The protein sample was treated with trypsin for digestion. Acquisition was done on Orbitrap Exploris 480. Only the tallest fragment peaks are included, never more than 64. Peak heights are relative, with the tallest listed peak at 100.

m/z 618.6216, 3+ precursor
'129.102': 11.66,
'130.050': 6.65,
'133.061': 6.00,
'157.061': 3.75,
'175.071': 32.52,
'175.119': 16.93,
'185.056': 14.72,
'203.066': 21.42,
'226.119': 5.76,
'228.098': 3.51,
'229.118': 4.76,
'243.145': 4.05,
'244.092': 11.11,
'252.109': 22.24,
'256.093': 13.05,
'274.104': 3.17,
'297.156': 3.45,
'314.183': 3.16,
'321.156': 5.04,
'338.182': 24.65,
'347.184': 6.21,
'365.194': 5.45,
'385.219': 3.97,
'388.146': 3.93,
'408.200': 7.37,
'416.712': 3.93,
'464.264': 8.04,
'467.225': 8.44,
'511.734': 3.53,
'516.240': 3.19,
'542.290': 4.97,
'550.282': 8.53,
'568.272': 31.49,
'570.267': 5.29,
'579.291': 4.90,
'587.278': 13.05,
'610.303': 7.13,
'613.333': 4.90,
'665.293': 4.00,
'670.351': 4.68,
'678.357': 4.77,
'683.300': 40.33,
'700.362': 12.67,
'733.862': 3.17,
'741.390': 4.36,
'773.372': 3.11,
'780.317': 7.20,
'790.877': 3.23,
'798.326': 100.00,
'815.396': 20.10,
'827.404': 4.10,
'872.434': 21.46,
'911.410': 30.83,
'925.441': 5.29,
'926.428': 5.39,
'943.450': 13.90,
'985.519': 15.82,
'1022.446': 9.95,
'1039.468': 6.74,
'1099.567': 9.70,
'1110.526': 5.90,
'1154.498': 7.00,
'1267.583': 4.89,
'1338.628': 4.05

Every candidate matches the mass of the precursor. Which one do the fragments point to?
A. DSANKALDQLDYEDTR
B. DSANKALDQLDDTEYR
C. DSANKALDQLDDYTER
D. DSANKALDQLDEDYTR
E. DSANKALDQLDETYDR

Answer: B

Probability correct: 99%
Peaks accounted for: {"175.071": "a2", "175.119": "y1", "185.056": "b2-H2O", "203.066": "b2", "229.118": "int LD", "243.145": "int NK", "244.092": "int DQ", "256.093": "b3-H2O", "274.104": "b3", "314.183": "int ANK", "321.156": "y2-NH3", "338.182": "y2", "385.219": "int ANKA", "388.146": "b4", "408.200": "b8++", "467.225": "y3", "516.240": "b5", "568.272": "y4", "587.278": "b6", "665.293": "y5-H2O", "683.300": "y5", "700.362": "b7", "733.862": "y12++", "780.317": "y6-H2O", "790.877": "y13++", "798.326": "y6", "815.396": "b8", "911.410": "y7", "925.441": "b9-H2O", "926.428": "b9-NH3", "943.450": "b9", "1022.446": "y8-NH3", "1039.468": "y8", "1154.498": "y9", "1267.583": "y10", "1338.628": "y11"}